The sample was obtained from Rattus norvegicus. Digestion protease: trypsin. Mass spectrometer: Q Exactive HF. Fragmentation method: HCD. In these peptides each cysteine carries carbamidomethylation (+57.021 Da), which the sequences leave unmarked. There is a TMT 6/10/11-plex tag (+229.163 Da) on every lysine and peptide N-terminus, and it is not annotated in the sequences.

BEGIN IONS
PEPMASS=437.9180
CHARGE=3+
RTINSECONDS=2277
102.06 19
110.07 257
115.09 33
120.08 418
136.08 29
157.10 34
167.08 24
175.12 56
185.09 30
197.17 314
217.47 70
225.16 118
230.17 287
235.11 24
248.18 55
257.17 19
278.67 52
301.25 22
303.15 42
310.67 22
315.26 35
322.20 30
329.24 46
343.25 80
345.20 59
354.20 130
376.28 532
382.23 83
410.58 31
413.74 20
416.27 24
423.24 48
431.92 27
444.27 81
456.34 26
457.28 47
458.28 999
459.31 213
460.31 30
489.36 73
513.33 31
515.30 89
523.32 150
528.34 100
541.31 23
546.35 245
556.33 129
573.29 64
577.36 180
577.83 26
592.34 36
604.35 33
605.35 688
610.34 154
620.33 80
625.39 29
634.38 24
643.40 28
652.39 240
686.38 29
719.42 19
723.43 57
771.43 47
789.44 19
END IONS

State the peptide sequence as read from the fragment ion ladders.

Precursor (3+) at m/z 437.9180: neutral mass 1310.732 Da.

The y-ion series, read from the C-terminus, with a start of 19.018 (water plus a proton):
y1 376.28: +357.26 = K(+229.16)
y2 523.32: +147.04 = M(+15.99)
y3 610.34: +87.02 = S
Beyond the last y ion, up to the whole peptide (MH+): 701.40 = an unresolved gap

b-ion ladder, read starting at the N-terminus, from a single proton (1.007):
b1 343.25: +342.24 = L/I with the terminal +229.16
b2 458.28: +115.03 = D
b3 605.35: +147.07 = F
b5 789.44: +184.09 = a mass that would fit P + S
MH+ minus water minus the last b ion: 504.29 = a mass that would fit K(+229.16) + M(+15.99)

From b 605.35, y 610.34 and the neutral mass: 97.06 = P

Record: peptide LDFPSM(ox)K, matched; mass 1310.731 Da, calculated. The mass differences alone cannot distinguish L from I.

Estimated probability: 99%
Fragment assignments: y(1) +K at 376.28, y(2) +M(ox) at 523.32, y(3) +S at 610.34, y(4)(2+) +P at 354.20, b(1) +L at 343.25, b(2) +D at 458.28, b(3) +F at 605.35, b(5) +PS at 789.44, y(3)-64 at 546.35, y(3)-18 at 592.34, y(4)-64 at 643.40, y(4)-64(2+) at 322.20, y(4)-18(2+) at 345.20, b(5)-18 at 771.43, a(1) at 315.26, a(3) at 577.36, parent-18(3+) at 431.92, internal PS-28 at 157.10, internal PS-18 at 167.08, internal PS at 185.09, F immonium at 120.08, intact tag at 230.17